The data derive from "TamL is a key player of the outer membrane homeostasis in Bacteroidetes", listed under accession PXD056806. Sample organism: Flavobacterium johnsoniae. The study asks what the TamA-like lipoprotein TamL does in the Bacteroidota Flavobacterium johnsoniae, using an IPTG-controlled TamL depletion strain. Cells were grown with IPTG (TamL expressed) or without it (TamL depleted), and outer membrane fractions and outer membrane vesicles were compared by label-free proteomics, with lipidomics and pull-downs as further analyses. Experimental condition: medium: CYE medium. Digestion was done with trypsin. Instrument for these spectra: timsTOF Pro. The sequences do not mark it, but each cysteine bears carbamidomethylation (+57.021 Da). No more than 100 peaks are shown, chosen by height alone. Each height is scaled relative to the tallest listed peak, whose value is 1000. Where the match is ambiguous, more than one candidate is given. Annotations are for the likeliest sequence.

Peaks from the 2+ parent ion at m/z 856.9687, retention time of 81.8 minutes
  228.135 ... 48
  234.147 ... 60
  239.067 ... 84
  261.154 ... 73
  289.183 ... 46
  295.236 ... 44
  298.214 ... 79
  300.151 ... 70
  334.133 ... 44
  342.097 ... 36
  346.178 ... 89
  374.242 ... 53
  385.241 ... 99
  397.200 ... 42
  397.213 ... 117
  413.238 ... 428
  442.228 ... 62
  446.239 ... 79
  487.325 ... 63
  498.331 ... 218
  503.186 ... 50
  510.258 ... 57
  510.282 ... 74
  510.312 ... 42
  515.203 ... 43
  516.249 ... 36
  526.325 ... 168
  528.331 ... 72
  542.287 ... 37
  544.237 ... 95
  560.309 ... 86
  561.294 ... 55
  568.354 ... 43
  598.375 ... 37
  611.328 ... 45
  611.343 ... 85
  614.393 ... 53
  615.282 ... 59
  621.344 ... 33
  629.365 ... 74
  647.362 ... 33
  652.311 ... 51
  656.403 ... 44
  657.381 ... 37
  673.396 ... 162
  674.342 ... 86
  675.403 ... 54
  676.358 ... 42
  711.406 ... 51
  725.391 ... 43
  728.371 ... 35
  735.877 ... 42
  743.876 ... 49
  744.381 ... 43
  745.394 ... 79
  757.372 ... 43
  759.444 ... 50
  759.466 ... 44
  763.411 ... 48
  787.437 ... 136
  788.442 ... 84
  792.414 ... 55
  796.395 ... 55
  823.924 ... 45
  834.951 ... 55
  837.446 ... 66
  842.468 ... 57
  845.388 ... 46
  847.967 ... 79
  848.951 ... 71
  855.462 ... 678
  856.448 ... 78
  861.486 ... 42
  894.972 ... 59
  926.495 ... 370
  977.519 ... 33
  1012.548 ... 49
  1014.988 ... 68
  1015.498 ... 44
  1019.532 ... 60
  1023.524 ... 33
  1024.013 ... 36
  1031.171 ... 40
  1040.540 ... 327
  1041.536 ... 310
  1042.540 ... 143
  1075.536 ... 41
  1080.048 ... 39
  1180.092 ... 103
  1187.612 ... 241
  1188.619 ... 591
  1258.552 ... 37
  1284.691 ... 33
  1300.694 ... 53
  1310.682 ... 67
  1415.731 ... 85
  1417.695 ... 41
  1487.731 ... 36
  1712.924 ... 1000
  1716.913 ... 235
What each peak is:
234.15	y2
397.21	y3
510.28	y4
611.34	y5
926.50	y8
1040.54	y9
1187.61	y10
1300.69	y11
1415.73	y12
743.88	y13^2
298.21	b3
413.24	b4
526.33	b5
673.40	b6
787.44	b7
837.45	y7-H2O
1023.52	y9-NH3
498.33	a5
759.44	a7
847.97	precursor-H2O^2
1712.92	precursor
346.18	internal-PFT
446.24	internal-IFNA
744.38	y13^2 M+1
788.44	b7 M+1
1041.54	y9 M+1
1042.54	y9 M+2
Leading candidate: LLADIFNAPFTLYSK
Probability: 0.98
Elemental formula: C83H125N17O22 | Monoisotopic mass: 1711.9185 Da | Precursor mass error: +2.5 ppm | Intensity explained: 47% | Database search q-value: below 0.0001 | From protein: Succinylglutamate desuccinylase/Aspartoacylase catalytic domain-containing protein (SAMN05444388_10990, A0A1M5S1R5) | Taxon: Flavobacterium johnsoniae | Residues whose order the peaks leave open: A8-F10, S14-K15